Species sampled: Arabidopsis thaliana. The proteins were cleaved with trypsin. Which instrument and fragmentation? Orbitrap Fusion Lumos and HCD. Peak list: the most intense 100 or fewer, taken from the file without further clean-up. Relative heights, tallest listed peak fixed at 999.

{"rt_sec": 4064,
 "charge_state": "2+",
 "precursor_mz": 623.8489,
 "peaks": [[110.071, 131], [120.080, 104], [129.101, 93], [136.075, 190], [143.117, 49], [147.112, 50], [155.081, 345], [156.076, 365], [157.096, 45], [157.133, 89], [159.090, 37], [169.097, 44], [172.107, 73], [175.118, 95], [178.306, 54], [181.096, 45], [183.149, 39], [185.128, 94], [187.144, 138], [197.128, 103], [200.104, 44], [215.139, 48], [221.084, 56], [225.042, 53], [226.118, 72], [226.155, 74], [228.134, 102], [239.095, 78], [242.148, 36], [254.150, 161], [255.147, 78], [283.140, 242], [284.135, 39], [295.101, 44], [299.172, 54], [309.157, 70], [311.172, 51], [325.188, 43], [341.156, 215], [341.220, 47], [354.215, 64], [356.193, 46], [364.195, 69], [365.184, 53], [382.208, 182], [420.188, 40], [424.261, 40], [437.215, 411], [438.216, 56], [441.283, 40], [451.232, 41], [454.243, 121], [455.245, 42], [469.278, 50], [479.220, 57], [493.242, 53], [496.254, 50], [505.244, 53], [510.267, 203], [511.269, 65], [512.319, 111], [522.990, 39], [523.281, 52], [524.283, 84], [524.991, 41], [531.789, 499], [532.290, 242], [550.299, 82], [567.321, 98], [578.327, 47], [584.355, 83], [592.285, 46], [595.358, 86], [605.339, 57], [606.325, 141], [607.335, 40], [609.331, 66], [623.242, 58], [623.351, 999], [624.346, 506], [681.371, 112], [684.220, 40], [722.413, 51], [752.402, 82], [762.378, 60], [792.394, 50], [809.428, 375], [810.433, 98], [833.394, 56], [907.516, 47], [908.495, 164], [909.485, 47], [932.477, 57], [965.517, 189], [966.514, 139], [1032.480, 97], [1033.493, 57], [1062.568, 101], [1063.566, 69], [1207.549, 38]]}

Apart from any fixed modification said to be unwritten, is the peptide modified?
No modification to report.

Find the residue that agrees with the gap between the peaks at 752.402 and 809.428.
The gap amounts to 57.026; the matching residue is glycine (G) at residue mass 57.021.

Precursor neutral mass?
M = (m/z − 1.00728) × 2 = 1245.683 Da.

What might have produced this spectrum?
IAPGVGANLLGQH 99%

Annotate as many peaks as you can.
110.071 = H immonium, 156.076 = y1, 157.133 = a2, 185.128 = b2, 226.118 = int APG, 228.134 = int VGA, 254.150 = int PGV, 284.135 = y2, 299.172 = int ANL, 311.172 = int PGVG, 325.188 = int APGV, 341.156 = y3, 341.220 = int NLL, 356.193 = int GANL, 382.208 = int PGVGA, 437.215 = y4-NH3, 438.216 = y4-NH3 isotope, 454.243 = y4, 455.245 = y4 isotope, 496.254 = int PGVGAN, 523.281 = y11-NH3^2, 531.789 = y11^2, 532.290 = y11^2 isotope, 550.299 = y5-NH3, 567.321 = y5, 681.371 = y6, 752.402 = y7, 792.394 = y8-NH3, 809.428 = y8, 810.433 = y8 isotope, 908.495 = y9, 965.517 = y10, 966.514 = y10 isotope, 1062.568 = y11, 1063.566 = y11 isotope

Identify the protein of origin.
Splicing factor 3B subunit 4 (Q8LAF1), residues 5 to 17; the same sequence is also encoded elsewhere (other genes: 2).

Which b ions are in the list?
b2.

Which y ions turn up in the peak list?
y1, y2, y3, y4, y5, y6, y7, y8, y9, y10 and y11.